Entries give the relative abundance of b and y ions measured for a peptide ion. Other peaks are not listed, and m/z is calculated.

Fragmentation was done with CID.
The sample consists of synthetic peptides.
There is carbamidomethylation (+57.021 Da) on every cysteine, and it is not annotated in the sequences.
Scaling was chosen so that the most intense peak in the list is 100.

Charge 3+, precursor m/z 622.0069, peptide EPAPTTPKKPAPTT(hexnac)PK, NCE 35
457.745	6	y7(2+)
521.793	3	y8(2+)
548.293	12	y3
634.366	2	y10(2+)
684.890	1	y11(2+)
746.393	4	y5
783.940	4	y13(2+)
819.459	1	y14(2+)
822.436	100	b8
859.454	1	b15(2+)
914.483	5	y7

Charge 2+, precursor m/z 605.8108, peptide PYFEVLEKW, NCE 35
205.097	21	y1
261.123	38	b2
333.192	24	y2
408.192	18	b3
462.235	22	y3
475.753	3	y7(2+)
503.766	7	b8(2+)
537.234	32	b4
557.284	3	y8(2+)
575.319	40	y4
636.303	35	b5
674.387	27	y5
749.387	35	b6
803.430	28	y6
878.429	59	b7
950.498	100	y7
1006.524	68	b8
1113.562	12	y8

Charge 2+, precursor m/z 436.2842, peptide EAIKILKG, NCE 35
201.087	23	b2
204.134	32	y2
215.655	3	y4(2+)
221.637	2	b4(2+)
278.179	1	b5(2+)
279.702	8	y5(2+)
314.171	6	b3
317.218	26	y3
334.721	5	b6(2+)
336.244	20	y6(2+)
371.763	41	y7(2+)
398.768	14	b7(2+)
430.302	100	y4
442.266	6	b4
555.350	13	b5
558.397	41	y5
668.434	17	b6
671.481	34	y6
742.519	7	y7

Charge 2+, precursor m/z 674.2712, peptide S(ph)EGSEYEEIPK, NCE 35
244.166	30	y2
297.048	1	b2
354.070	1	b3
357.250	8	y3
441.102	2	b4
454.224	3	y7(2+)
486.292	100	y4
570.144	3	b5
615.335	9	y5
733.208	2	b6
778.398	13	y6
907.441	7	y7
994.473	6	y8
1051.494	7	y9
1104.377	4	b9

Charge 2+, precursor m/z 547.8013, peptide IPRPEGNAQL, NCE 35
260.160	4	y2
331.198	1	y3
367.245	6	b3
382.706	3	b7(2+)
418.225	15	b8(2+)
464.298	1	b4
482.254	100	b9(2+)
491.259	13	y9(2+)
502.262	1	y5
593.341	4	b5
650.362	2	b6
728.357	6	y7
764.405	8	b7
835.442	18	b8
884.458	2	y8
963.501	4	b9
981.511	1	y9

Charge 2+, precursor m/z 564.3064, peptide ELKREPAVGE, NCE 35
205.082	14	y2
304.150	14	y3
443.243	36	y8(2+)
462.269	43	b8(2+)
472.240	57	y5
490.780	57	b9(2+)
499.785	100	y9(2+)
527.330	21	b4
601.283	29	y6
656.373	36	b5
757.384	29	y7
824.462	29	b7
885.479	14	y8
923.531	14	b8

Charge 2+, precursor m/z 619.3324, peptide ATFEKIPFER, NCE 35
395.235	4	y6(2+)
449.203	10	b4
451.230	3	y3
459.756	1	y7(2+)
533.290	33	y8(2+)
548.283	100	y4
577.298	7	b5
583.814	11	y9(2+)
661.367	49	y5
690.382	29	b6
789.462	29	y6
918.504	11	y7
1063.546	3	b9
1065.573	4	y8

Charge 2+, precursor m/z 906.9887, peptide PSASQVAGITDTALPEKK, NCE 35
275.208	3	y2
471.220	14	b5
501.303	83	y4
558.319	3	y10(2+)
570.288	31	b6
586.830	7	y11(2+)
614.387	28	y5
622.348	3	y12(2+)
641.325	21	b7
671.882	10	y13(2+)
685.424	14	y6
698.347	21	b8
735.912	10	y14(2+)
779.428	34	y15(2+)
786.472	66	y7
811.431	38	b9
814.946	21	y16(2+)
833.936	31	b17(2+)
858.462	24	y17(2+)
912.479	3	b10
1002.547	79	y9
1027.505	41	b11
1115.631	21	y10
1128.553	17	b12
1172.652	90	y11
1199.590	28	b13
1243.689	100	y12
1312.674	55	b14
1342.758	38	y13
1470.816	7	y14
1538.770	21	b16
1557.848	7	y15
1666.865	7	b17